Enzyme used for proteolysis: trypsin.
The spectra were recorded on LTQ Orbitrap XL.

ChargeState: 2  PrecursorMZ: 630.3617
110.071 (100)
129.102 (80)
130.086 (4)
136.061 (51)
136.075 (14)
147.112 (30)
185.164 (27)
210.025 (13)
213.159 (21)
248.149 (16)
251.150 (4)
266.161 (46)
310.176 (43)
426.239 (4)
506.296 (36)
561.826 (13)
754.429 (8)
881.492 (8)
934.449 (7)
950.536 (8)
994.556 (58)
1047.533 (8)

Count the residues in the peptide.
10 amino acid residues.

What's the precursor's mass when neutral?
Result 1258.709 Da; calc: (m/z − 1.00728) × 2.

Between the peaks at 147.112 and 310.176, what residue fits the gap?
The spacing comes out at 163.064. That corresponds to tyrosine (Y), residue mass 163.063.

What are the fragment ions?
| m/z | ion |
|---|---|
| 147.11 | y1+ +K |
| 310.18 | y2+ +Y |
| 506.30 | y4+ +PV |
| 994.56 | y8+ |
| 561.83 | y9++ +K |
| 266.16 | b2+ +HK |
| 754.43 | b6+ |
| 426.24 | b7++ +P |
| 950.54 | b8+ +V |
| 129.10 | y1-H2O+ |
| 130.09 | y1-NH3+ |
| 248.15 | b2-H2O+ |
| 110.07 | immonium H |
| 136.08 | immonium Y |

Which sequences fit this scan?
HKLEVFPVYK
Posterior probability: 0.99
Alternative assignments: none close

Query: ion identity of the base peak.
The ion immonium H gives the peak at m/z 110.071; it corresponds to the immonium ion of histidine.